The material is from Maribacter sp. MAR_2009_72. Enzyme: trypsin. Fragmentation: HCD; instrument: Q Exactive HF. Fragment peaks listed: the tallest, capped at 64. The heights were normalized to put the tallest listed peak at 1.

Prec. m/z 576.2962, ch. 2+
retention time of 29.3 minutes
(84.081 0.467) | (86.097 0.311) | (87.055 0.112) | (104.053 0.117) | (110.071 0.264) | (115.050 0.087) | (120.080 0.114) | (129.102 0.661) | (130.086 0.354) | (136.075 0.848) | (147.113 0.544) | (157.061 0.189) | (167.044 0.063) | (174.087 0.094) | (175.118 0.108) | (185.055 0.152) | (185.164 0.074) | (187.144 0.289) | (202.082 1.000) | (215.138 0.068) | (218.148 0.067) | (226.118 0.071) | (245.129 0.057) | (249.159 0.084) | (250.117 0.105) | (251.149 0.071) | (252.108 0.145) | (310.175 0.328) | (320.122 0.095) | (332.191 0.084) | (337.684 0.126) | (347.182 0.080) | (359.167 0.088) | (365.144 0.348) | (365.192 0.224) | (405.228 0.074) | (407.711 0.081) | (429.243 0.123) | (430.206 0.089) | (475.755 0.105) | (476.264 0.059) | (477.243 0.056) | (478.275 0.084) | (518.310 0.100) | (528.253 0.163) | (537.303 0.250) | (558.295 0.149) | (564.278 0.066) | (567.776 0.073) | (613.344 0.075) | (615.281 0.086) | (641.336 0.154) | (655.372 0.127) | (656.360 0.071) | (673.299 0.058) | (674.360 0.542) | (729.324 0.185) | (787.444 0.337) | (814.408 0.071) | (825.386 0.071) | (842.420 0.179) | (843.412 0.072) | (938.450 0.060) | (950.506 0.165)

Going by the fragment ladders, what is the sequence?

Taking the precursor at m/z 576.2962 with its charge of 2+, we get a neutral mass of 1150.578 Da.

y fragments, read from the C-terminus, starting with one water and one proton (19.018):
y1 147.113: +128.095 = K
y2 310.175: +163.062 = Y
y4 537.303: +227.128 = a mass that would fit A + R, or L/I + N, or Q + V
y5 674.360: +137.057 = H
y6 787.444: +113.084 = L/I
y7 950.506: +163.062 = Y
From the last y ion to the whole peptide (MH+): 201.08 = a mass that would fit N + S

b series, read from the N-terminus, beginning at a proton (1.007):
b2 202.082: +201.075 = a mass that would fit N + S
b3 365.144: +163.062 = Y
b5 615.281: +250.137 = a mass that would fit H + L/I
b6 729.324: +114.043 = N
b7 842.420: +113.096 = L/I
Step from the final b ion to the whole peptide (MH+ - H2O): 291.15 = a mass that would fit K + Y

Result: [201.075 Da]YLHNLYK, incomplete where a mass is shown. I and L are not distinguished.

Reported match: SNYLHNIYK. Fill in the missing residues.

SN accounts for the 201.075 gap (calc. 201.075).
Whole peptide: calculated 1150.577 Da, measured 1150.578.

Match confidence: confident, 99%
Annotated peaks:
y1: 147.113
y2: 310.175
y4: 537.303
y5: 674.360
y5++: 337.684
y6: 787.444
y7: 950.506
y7++: 475.755
b2: 202.082
b3: 365.144
b5: 615.281
b6: 729.324
b7: 842.420
y1-H2O: 129.102
y1-NH3: 130.086
b2-NH3: 185.055
b7-NH3: 825.386
a2: 174.087
precursor-NH3++: 567.776
LH internal: 251.149
HN internal: 252.108
LHN internal: 365.192
LHNI internal: 478.275
NYLH internal: 528.253
imm(K-NH3): 84.081
imm(L/I): 86.097
imm(N): 87.055
imm(H): 110.071
imm(Y): 136.075